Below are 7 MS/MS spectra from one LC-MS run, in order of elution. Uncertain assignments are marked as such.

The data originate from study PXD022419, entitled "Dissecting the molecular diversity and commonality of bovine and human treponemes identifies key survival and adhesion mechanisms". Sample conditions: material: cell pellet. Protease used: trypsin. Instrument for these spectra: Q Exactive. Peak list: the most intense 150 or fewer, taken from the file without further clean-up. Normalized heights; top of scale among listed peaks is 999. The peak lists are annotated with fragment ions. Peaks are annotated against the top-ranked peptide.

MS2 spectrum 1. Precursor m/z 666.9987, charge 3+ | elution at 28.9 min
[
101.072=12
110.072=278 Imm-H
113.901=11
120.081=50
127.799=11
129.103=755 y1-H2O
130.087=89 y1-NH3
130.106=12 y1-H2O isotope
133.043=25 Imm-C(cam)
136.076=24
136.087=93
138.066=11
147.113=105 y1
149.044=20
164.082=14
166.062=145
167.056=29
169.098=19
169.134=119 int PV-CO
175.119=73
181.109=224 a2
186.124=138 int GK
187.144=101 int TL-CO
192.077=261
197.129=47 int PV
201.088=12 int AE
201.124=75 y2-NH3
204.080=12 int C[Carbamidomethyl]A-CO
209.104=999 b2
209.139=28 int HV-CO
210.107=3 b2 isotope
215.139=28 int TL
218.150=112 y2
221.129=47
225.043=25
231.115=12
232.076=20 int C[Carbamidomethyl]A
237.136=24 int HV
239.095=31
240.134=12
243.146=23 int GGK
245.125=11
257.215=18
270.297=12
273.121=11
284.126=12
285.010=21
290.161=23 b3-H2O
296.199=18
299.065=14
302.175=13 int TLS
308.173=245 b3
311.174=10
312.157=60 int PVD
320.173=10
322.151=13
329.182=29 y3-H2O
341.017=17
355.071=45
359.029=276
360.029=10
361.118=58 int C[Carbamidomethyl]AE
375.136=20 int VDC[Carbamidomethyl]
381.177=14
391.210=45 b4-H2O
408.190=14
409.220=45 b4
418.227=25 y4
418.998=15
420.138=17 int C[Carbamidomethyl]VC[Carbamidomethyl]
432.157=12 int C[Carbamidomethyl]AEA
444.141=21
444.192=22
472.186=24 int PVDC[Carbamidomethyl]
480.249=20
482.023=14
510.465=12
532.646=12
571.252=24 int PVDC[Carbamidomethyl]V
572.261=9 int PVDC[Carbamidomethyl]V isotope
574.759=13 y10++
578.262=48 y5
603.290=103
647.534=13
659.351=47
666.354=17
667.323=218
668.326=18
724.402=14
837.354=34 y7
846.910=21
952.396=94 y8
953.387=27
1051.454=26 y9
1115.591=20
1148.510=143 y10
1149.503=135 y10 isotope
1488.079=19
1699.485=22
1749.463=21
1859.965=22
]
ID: AHVTLSGGKPVDC[Carbamidomethyl]VC[Carbamidomethyl]AEAK (99%)
Error: +4.0 ppm

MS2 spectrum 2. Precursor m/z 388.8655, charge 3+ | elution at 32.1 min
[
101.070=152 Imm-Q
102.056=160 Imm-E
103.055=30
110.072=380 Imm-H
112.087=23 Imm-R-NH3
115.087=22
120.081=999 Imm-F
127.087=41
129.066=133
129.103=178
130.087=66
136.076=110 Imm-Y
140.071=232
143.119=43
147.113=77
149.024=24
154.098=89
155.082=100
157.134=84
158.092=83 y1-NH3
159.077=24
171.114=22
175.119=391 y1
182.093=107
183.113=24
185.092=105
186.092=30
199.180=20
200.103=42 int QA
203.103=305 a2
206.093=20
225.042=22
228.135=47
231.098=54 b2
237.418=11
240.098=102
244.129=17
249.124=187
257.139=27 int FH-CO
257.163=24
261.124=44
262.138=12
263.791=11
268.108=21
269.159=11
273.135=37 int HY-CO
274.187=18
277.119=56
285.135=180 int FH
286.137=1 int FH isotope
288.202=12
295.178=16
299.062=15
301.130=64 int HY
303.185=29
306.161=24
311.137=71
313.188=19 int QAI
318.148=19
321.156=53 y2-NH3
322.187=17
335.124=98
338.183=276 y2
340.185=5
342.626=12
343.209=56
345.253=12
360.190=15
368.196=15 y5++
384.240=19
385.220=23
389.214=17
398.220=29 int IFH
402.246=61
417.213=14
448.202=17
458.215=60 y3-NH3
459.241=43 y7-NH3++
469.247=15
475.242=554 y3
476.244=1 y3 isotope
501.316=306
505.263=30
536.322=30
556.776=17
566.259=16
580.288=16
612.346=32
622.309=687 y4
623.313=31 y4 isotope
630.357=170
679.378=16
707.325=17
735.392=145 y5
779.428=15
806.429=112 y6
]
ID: TEQAIFHYR (99%)
Error: +2.0 ppm

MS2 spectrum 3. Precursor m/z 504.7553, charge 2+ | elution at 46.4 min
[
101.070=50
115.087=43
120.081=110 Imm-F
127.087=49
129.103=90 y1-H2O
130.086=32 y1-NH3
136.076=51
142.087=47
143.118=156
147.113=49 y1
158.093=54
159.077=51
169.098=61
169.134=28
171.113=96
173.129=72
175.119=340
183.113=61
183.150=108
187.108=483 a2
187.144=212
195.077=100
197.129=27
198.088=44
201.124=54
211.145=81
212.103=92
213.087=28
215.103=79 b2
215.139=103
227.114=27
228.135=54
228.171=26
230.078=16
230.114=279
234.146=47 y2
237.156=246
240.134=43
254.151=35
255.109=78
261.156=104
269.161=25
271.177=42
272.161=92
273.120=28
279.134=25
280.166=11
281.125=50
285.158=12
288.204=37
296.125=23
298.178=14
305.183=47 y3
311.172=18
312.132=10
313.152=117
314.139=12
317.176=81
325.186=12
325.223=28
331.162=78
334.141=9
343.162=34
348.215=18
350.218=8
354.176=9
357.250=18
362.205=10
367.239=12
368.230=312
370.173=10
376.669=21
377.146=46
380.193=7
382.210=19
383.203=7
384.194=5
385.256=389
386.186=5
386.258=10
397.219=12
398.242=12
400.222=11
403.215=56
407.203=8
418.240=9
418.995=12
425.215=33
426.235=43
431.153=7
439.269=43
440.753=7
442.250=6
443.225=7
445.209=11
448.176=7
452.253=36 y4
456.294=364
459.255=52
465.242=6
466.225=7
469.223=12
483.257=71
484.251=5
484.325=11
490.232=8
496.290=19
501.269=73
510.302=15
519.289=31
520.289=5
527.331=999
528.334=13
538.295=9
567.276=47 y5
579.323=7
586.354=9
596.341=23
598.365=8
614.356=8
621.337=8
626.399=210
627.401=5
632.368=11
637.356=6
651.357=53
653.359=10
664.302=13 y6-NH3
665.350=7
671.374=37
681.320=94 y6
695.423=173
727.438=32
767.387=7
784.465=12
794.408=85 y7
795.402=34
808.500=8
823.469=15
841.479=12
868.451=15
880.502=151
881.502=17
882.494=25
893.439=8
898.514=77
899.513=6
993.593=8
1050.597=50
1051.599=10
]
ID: DVLNDFASK (90%)
Error: +3.6 ppm
Another precursor seems to contribute: TQTIGIGGGTVAAPLR, charge 3, m/z 504.62; its peaks: y1 175.119, b2 230.114, y2 288.204, b3 331.162, y3 385.256, y4 456.294, b5 501.269, y5 527.331, b6 614.356, y6 626.399, b7 671.374, y8 784.465, y10 898.514

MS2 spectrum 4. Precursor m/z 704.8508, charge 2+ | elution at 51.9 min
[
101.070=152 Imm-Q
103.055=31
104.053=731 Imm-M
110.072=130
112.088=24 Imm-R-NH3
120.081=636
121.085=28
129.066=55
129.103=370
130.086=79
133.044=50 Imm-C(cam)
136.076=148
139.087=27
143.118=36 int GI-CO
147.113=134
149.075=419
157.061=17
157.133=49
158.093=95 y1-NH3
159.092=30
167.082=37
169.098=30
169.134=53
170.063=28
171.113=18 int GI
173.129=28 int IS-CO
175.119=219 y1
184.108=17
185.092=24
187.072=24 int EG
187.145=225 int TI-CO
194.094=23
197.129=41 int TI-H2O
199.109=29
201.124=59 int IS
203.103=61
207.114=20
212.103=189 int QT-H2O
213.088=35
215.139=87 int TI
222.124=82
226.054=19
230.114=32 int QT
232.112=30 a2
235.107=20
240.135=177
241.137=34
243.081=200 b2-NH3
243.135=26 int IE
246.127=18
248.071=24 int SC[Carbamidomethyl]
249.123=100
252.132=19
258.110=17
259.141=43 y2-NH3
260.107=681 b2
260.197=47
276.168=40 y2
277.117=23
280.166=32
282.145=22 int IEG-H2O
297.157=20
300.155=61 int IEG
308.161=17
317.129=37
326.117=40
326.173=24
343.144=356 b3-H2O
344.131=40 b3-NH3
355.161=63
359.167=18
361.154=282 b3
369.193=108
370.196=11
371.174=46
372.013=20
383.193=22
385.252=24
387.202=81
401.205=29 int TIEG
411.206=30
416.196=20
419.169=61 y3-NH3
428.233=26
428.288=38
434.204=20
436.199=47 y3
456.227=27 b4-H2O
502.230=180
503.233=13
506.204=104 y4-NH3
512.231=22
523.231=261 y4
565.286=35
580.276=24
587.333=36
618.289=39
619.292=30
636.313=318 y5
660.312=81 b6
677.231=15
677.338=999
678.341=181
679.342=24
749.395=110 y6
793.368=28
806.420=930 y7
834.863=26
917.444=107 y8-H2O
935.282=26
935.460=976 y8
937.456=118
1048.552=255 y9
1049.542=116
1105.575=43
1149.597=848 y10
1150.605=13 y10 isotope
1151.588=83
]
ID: MQTIEGIISC[Carbamidomethyl]TR (99%)
Error: +1.4 ppm

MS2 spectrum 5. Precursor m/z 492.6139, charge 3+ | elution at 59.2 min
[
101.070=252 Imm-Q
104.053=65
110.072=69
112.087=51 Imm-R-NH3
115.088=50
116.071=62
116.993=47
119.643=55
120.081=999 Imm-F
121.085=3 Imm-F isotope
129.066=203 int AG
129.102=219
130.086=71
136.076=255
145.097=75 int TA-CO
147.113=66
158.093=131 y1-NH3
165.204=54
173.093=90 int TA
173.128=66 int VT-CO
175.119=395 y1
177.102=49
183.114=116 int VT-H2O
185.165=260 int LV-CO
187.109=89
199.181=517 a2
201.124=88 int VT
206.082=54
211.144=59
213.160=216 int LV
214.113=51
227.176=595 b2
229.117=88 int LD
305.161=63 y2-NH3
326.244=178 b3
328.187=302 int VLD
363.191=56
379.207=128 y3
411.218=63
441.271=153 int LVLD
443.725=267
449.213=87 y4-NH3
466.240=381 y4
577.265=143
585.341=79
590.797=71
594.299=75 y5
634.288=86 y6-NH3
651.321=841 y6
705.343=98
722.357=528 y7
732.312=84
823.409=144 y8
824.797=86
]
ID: ILVLDVTAGQSGFR (99%)
Error: +3.7 ppm

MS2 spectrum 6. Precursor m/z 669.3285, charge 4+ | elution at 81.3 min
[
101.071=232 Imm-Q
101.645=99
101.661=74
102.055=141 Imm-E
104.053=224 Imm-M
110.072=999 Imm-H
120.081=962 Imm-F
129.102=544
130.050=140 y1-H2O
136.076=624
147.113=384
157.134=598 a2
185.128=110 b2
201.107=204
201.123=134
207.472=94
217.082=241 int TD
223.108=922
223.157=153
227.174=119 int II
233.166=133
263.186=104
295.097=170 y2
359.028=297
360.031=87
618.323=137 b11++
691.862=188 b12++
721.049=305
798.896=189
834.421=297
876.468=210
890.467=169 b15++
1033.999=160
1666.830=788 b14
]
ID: AITLRPETDTHFFHIIMPMQM[Oxidation]E (80%)

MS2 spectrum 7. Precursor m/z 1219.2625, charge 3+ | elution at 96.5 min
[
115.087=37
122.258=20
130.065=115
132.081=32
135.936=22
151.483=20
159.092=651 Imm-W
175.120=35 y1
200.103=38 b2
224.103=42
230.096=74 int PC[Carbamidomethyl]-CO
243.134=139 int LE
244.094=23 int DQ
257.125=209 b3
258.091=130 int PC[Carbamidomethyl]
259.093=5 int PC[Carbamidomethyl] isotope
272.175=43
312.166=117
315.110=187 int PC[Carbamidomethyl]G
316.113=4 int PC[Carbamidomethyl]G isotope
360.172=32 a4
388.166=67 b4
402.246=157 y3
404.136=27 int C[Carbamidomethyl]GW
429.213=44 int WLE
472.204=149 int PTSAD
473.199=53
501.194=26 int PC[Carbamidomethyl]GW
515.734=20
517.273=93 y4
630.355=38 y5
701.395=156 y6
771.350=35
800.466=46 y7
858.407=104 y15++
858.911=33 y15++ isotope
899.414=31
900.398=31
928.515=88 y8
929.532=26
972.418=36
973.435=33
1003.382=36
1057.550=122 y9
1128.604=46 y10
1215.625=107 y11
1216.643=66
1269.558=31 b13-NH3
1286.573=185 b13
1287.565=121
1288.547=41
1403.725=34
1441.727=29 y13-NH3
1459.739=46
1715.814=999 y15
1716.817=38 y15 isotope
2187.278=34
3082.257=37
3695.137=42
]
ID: AQGMPTSADIADQWLELIPC[Carbamidomethyl]GWSAEQVALDNLR (90%)
Error: +5.7 ppm